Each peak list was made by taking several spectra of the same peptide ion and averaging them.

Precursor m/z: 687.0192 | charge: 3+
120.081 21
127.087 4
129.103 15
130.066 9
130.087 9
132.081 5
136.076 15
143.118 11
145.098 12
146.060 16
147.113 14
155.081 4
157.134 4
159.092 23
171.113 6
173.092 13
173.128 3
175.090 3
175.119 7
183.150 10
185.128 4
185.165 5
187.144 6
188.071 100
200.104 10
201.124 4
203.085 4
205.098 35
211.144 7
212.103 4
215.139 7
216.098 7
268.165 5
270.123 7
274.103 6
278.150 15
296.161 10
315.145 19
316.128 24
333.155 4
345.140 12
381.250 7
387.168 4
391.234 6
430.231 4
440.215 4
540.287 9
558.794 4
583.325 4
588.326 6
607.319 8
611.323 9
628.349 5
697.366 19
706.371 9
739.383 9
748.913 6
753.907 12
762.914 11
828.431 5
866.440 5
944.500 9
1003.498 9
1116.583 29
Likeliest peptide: ATGDIATVHHLPPTLMAQW, 0.99
Modifications: none; Formula: C93H143N25O26S; Theoretical neutral mass: 2058.0357 Da; Bond coverage: 11 of 18; From protein: Outer membrane protein W (ompW, P0A915); Protein positions: 90-108; Residues whose order the peaks leave open: A1-T2, G3-D4, I5-H9, P13-T14
Assigned peaks:
a2: 145.098
b2-H2O: 155.081
imm W: 159.092
b2: 173.092
y1: 205.098
b3-H2O: 212.103
int(TGD): 274.103
int(PPT-H2O): 278.150
int(PPT): 296.161
y2-H2O: 315.145
y2-NH3: 316.128
y2: 333.155
b4: 345.140
y3-NH3: 387.168
b5-H2O: 440.215
int(PPTLM): 540.287
b11^2: 558.794
b12^2: 607.319
int(PPTLMA): 611.323
b14-H2O^2: 697.366
b14^2: 706.371
b15-H2O^2: 753.907
b15^2: 762.914
b16^2: 828.431
b9: 866.440
b10: 1003.498
b11: 1116.583

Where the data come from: Sample: Escherichia coli. The fragmentation method was HCD.